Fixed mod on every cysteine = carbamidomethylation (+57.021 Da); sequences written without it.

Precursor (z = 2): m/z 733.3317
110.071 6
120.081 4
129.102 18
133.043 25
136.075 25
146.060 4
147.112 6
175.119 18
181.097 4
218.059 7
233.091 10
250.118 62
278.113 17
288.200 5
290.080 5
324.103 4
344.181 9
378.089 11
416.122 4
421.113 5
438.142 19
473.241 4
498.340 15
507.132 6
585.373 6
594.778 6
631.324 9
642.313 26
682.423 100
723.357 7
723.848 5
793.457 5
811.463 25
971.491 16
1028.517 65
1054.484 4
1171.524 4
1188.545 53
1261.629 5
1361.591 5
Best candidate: NYCGCEPSPLLR
How sure: very high, 99%
Formula: C61H96N18O20S2
Calculated monoisotopic mass: 1464.6490 Da
Mass error: -0.1 ppm
Matched intensity: 79%
Backbone bonds with an ion: 9 of 11
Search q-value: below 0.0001
Measured neutral mass: 1464.649 Da
Residues whose order the peaks leave open: N1-Y2, P9-L10
Peak labels: 133.043 = Imm-C(cam) | 136.075 = Imm-Y | 175.119 = y1 | 218.059 = CG internal | 250.118 = a2 | 278.113 = b2 | 288.200 = y2 | 290.080 = CE internal | 324.103 = YC internal | 378.089 = CGC internal | 421.113 = b3-NH3 | 438.142 = b3 | 498.340 = y4 | 507.132 = CGCE internal | 585.373 = y5 | 594.778 = y10 2+ | 682.423 = y6 | 793.457 = y7-H2O | 811.463 = y7 | 971.491 = y8 | 1028.517 = y9 | 1171.524 = y10-NH3 | 1188.545 = y10

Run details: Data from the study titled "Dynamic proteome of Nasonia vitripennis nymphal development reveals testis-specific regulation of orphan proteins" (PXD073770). Sample species: Nasonia vitripennis. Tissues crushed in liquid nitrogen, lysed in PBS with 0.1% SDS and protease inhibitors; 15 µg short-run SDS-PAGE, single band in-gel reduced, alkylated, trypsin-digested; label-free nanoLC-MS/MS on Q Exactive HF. The proteins underwent trypsin digestion. Analysis was carried out on Q Exactive HF.